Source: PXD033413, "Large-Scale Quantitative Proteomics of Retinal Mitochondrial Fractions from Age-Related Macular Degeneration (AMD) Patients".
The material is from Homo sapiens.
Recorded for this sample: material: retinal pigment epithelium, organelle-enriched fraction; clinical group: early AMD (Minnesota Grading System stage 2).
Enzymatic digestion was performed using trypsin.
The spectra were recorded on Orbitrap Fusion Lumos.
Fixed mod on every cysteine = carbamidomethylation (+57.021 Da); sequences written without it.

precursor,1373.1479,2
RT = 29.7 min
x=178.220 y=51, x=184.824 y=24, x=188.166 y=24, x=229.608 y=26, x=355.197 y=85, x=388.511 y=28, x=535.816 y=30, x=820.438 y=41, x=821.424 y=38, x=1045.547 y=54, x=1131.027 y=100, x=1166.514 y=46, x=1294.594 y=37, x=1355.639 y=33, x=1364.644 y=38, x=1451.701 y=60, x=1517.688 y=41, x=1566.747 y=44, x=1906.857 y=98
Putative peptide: VNEAAPEKPQDDSGTAGGISSTSASVNR (prob. 60%)
Observed mass: 2744.281 Da
Annotation: y8 = 821.424; y16 = 1451.701; y17 = 1566.747; y20 = 1906.857; y23^2 = 1131.027; b12 = 1294.594; precursor-NH3^2 = 1364.644; internal-PEK = 355.197